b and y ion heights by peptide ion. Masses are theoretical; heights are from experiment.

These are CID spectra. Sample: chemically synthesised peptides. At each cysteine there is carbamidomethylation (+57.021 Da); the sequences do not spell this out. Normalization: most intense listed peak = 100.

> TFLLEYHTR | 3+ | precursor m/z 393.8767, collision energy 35
249.1234 12 b2
288.6481 3 y4++
353.1694 2 y5++
362.2074 1 b3
409.7114 12 y6++
466.2534 100 y7++
539.7877 4 y8++
576.2889 2 y4
705.3315 3 y5

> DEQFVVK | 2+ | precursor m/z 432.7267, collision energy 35
147.1128 17 y1
245.0768 48 b2
246.1812 32 y2
345.2496 11 y3
373.1354 19 b3
375.2133 5 y6++
492.3181 36 y4
520.2038 8 b4
619.2722 21 b5
620.3766 100 y5
718.3406 31 b6

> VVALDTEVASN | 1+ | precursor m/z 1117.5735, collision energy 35
383.2653 3 b4
498.2922 6 b5
599.3399 10 b6
620.2886 3 y6
728.3825 54 b7
735.3156 8 y7
827.4509 89 b8
848.3996 9 y8
898.4880 100 b9
919.4367 10 y9
985.5201 71 b10
1018.5051 2 y10

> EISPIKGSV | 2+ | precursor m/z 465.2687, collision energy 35
205.1183 18 y2
243.1339 32 b2
262.1397 5 y3
334.7025 3 b6++
344.2054 100 y7++
363.2133 3 b7++
390.2347 24 y4
400.7475 5 y8++
406.7292 87 b8++
427.2187 11 b4
600.3715 5 y6
687.4036 84 y7
800.4876 8 y8
812.4512 16 b8

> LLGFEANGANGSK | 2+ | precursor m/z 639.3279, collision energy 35
227.1754 16 b2
284.1969 9 b3
291.1663 5 y3
405.2092 12 y4
424.1989 2 y9++
431.2653 10 b4
476.2463 4 y5
497.7331 4 y10++
526.2438 17 y11++
533.2678 21 y6
560.3079 16 b5
582.7858 16 y12++
631.3450 76 b6
647.3107 25 y7
718.3478 49 y8
745.3879 4 b7
802.4094 3 b8
847.3904 54 y9
873.4465 5 b9
987.4894 5 b10
994.4589 13 y10
1044.5109 6 b11
1051.4803 100 y11
1131.5430 7 b12
1164.5643 2 y12

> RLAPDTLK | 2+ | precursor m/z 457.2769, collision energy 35
147.1128 14 y1
260.1969 6 y2
327.6821 2 b6++
341.2296 7 b3
361.2445 72 y3
553.3093 100 b5
573.3243 5 y5
644.3614 3 y6
654.3569 32 b6
757.4454 4 y7
767.4410 57 b7

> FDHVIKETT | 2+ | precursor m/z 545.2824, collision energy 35
221.1132 6 y2
263.1026 2 b2
296.1711 7 y5++
345.7053 4 y6++
350.1558 4 y3
370.7081 6 b6++
400.1616 29 b3
414.2347 100 y7++
435.2294 8 b7++
471.7482 34 y8++
478.2508 23 y4
485.7533 88 b8++
499.2299 40 b4
591.3348 49 y5
612.3140 33 b5
690.4033 28 y6
740.4090 7 b6
827.4622 6 y7
869.4516 14 b7
970.4993 7 b8

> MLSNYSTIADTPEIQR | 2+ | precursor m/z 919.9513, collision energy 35
303.1775 5 y2
416.2616 8 y3
446.2068 2 b4
545.3042 2 y4
609.2701 12 b5
642.3569 81 y5
696.3021 4 b6
697.3515 1 y12++
743.4046 75 y6
754.3730 2 y13++
797.3498 10 b7
858.4316 58 y7
910.4339 17 b8
929.4687 100 y8
981.4710 12 b9
1042.5527 32 y9
1096.4979 18 b10
1143.6005 26 y10
1197.5457 28 b11
1230.6324 42 y11
1393.6958 7 y12
1423.6410 2 b13
1507.7388 2 y13
1536.7251 4 b14
1594.7708 3 y14
1664.7836 3 b15

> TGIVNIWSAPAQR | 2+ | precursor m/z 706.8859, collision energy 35
272.1605 4 b3
303.1775 1 y2
371.2289 6 b4
374.2146 2 y3
408.2116 3 y7++
464.7536 2 y8++
471.2674 100 y4
485.2718 4 b5
521.7751 2 y9++
542.3045 31 y5
571.3093 22 y10++
598.3559 38 b6
627.8513 2 y11++
629.3365 45 y6
656.3621 7 y12++
784.4352 14 b7
815.4158 90 y7
871.4672 12 b8
928.4999 16 y8
942.5043 32 b9
1042.5428 22 y9
1110.5942 2 b11
1141.6113 8 y10
1238.6528 3 b12